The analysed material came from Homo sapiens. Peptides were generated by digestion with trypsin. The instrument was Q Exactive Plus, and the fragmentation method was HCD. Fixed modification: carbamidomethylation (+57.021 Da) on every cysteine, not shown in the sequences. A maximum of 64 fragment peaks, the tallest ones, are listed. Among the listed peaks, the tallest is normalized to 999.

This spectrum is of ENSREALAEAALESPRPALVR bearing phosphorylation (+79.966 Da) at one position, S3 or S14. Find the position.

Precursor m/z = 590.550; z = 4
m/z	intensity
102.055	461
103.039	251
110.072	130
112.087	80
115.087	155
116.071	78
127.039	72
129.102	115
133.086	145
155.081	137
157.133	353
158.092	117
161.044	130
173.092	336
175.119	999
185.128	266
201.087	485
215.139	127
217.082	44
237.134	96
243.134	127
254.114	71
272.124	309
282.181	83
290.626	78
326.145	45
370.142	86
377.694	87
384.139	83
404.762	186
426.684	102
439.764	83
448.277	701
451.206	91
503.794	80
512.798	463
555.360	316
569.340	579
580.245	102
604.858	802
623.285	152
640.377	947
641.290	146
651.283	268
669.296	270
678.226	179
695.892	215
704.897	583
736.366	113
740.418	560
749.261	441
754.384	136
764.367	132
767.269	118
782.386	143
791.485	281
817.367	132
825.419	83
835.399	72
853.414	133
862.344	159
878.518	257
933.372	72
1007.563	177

The site of modification is S3; the peptide is ENS[Phospho]REALAEAALESPRPALVR. What is seen for y8(2+) at 448.277, y11(2+) at 604.858 and y12(2+) at 640.377 fits S3 and does not fit S14.

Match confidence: very strong, 99%
Fragment assignments:
y1 175.119
y12(2+) 640.377
y11(2+) 604.858
y8(2+) 448.277
y13(2+) 704.897
y10(2+) 569.340
y14(2+) 740.418
int. EA 201.087
y9(2+) 512.798
a1 102.055
b6-H2O 749.261
int. AL-CO 157.133
int. EA-CO 173.092
y5 555.360
int. AEA 272.124
y7-NH3 791.485
b6-H3PO4 669.296
int. AL 185.128
y8-NH3 878.518
y13-H2O(2+) 695.892
y7(2+) 404.762
b5-H2O 678.226
y9-NH3 1007.563
b7-H2O 862.344
b7-H3PO4 782.386
b8-H3PO4 853.414
int. LE-CO 215.139
int. LE 243.134
b6 767.269
y1-NH3 158.092
b6(2+) 384.139
y8-NH3(2+) 439.764
int. PAL 282.181
y9-H2O(2+) 503.794
imm R-NH3 112.087
int. AEA-H2O 254.114
int. ES 217.082